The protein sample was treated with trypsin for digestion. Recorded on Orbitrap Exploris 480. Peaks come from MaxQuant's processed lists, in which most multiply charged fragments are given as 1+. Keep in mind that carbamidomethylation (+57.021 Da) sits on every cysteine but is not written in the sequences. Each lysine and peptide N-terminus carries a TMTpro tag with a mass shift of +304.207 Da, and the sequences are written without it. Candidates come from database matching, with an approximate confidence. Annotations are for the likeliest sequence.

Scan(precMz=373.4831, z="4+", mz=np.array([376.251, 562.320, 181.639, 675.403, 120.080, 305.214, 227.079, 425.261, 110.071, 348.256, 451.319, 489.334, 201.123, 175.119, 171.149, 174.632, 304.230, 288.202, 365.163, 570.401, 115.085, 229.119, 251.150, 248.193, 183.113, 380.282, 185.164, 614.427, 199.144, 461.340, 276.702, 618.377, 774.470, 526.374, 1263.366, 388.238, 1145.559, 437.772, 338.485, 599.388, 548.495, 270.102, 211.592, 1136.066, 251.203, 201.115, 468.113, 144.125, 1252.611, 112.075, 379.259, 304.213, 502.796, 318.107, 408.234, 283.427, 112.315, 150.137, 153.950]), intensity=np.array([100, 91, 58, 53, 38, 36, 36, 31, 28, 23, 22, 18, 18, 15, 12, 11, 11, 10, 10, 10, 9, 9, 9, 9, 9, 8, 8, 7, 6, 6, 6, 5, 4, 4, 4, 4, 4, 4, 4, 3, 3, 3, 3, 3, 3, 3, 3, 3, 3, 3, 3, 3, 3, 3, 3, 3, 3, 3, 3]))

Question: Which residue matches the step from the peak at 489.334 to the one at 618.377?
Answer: For a gap of 129.043, the match is glutamate (E), with residue mass 129.043.

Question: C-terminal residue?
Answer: Arginine (R).

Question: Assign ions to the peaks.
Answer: imm. H (110.071), int(VV-CO) (171.149), y1 (175.119), int(VV) (199.144), int(EV-CO) (201.123), int(EV) (229.119), int(IH) (251.150), y2 (288.202), whole tag (305.214), a1 (348.256), b1 (376.251), y3-NH3 (408.234), y3 (425.261), a2 (461.340), b2 (489.334), y4 (562.320), b3 (618.377), y5 (675.403), y6 (774.470)

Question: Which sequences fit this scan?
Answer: ALEVVIHHLR 0.99

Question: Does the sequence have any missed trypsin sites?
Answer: No missed sites.

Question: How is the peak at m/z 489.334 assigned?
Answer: What appears at m/z 489.334 is b2, namely the first 2 residues (AL), charge 1+.

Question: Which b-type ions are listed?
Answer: b1, b2 and b3.

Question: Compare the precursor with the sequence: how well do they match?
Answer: Since the calculated m/z is 373.4836, the error works out to -1.4 ppm.